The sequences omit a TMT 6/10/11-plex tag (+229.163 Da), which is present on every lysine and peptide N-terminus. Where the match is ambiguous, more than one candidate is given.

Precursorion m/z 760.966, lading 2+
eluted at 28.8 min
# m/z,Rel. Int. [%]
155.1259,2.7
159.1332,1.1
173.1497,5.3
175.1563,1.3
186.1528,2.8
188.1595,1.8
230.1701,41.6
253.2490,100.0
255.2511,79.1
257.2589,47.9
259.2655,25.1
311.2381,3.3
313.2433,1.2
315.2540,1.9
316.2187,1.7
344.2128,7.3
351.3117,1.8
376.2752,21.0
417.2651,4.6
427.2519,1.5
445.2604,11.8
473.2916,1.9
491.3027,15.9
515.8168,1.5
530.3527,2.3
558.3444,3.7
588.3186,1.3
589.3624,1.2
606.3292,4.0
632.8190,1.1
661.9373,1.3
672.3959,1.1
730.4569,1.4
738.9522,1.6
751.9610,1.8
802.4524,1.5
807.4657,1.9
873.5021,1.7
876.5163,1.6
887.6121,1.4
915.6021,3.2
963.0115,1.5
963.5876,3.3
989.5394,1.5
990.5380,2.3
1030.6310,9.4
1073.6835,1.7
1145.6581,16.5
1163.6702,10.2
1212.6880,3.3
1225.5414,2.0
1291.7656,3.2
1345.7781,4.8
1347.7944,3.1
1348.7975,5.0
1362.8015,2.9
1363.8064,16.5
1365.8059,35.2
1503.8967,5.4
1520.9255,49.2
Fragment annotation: 376.2752 y1 | 491.3027 y2 | 606.3292 y3 | 963.5876 y4 | 589.3624 y6^2 | 344.2128 b1 | 445.2604 b2 | 558.3444 b3 | 915.6021 b4 | 1030.6310 b5 | 515.8168 b5^2 | 1145.6581 b6 | 473.2916 y2-H2O | 588.3186 y3-H2O | 427.2519 b2-H2O | 316.2187 a1 | 417.2651 a2 | 530.3527 a3 | 887.6121 a4 | 751.9610 parent-H2O^2 | 1520.9255 parent | 230.1701 whole tag
Peptide candidates: {"NTIKDDK": "firm"}
Modifications: only the fixed ones
Formula: C58[13C]12H120N13[15N]3O20
Monoisotopic mass: 1519.9178 Da
Bond coverage: 6 of 6
Measured neutral mass: 1519.917 Da
Residues whose order the peaks leave open: none

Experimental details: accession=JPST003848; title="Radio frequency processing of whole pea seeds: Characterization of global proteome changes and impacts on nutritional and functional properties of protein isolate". This one is from Lathyrus oleraceus subsp. oleraceus. Recorded for this sample: material: seed protein isolate. Proteolysis: trypsin. MS used: Q Exactive.